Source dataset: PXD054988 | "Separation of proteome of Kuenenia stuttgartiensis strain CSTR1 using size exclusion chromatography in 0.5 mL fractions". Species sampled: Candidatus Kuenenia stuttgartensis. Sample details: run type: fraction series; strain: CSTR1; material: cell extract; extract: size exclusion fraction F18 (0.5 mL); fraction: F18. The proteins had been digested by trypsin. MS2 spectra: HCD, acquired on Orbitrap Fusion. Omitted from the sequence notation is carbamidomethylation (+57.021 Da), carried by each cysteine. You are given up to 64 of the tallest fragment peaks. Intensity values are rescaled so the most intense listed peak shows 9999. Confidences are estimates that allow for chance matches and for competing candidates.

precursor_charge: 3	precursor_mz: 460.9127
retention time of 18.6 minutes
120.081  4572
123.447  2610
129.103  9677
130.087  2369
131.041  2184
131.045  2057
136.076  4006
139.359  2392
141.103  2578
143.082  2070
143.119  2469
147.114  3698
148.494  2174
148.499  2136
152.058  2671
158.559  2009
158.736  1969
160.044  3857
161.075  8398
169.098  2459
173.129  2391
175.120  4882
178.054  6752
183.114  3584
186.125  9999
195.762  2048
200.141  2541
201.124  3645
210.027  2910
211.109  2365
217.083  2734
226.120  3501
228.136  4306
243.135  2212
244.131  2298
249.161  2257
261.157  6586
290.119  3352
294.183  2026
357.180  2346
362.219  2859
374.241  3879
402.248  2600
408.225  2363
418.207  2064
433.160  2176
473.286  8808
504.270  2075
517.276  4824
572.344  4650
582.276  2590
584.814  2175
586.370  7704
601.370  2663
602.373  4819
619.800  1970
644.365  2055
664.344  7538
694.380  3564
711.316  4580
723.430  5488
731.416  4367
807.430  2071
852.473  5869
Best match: NVDTVEHLAVQR [secure]
Formula: C58H97N19O20 | Calculated monoisotopic mass: 1379.7157 Da | Precursor mass error: +0.4 ppm | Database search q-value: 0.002 | Source protein: Serine hydroxymethyltransferase (glyA, A0A2C9CE24) | Location: 66-77 | Observed mass: 1379.716 Da
Fragment annotation:
* 175.120 = y1
* 402.248 = y3
* 473.286 = y4
* 586.370 = y5
* 723.430 = y6
* 362.219 = y6^2
* 852.473 = y7
* 186.125 = a2